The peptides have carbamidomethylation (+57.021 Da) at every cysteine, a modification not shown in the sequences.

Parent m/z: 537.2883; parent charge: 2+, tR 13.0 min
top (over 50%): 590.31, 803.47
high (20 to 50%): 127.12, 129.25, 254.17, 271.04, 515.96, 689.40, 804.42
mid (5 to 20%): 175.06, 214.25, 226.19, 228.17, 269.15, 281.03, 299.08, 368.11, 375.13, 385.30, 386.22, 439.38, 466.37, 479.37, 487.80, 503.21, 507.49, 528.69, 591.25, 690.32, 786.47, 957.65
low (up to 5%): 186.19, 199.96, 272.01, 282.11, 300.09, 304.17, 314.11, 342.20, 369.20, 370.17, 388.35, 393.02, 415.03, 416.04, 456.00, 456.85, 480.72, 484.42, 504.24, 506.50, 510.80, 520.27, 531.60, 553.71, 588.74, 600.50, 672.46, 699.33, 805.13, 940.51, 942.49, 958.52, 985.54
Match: VK[Carbamyl]NVSQAER - 0.45 or [Carbamyl]-VKNVSQAER - 0.40 or something unlisted - 0.15
The peaks do not settle the modification site.
Protein's organism: Methylorubrum extorquens
Fragment matches (first sequence): [(175.06, "y1"), (254.17, "b2-NH3"), (271.04, "b2"), (304.17, "y2"), (368.11, "b3-NH3"), (369.20, "b3-NH3 M+1"), (375.13, "y3"), (385.30, "b3"), (466.37, "b4-H2O"), (484.42, "b4"), (503.21, "y4"), (504.24, "y4 M+1"), (590.31, "y5"), (591.25, "y5 M+1"), (689.40, "y6"), (690.32, "y6 M+1"), (699.33, "b6"), (803.47, "y7"), (804.42, "y7 M+1")]

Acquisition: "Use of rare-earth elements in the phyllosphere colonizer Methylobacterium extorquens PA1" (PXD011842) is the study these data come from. Species sampled: Methylorubrum extorquens PA1. The protease here was trypsin. Note that the data were acquired on Orbitrap Fusion with HCD fragmentation. Fragment tolerance: 0.5 m/z.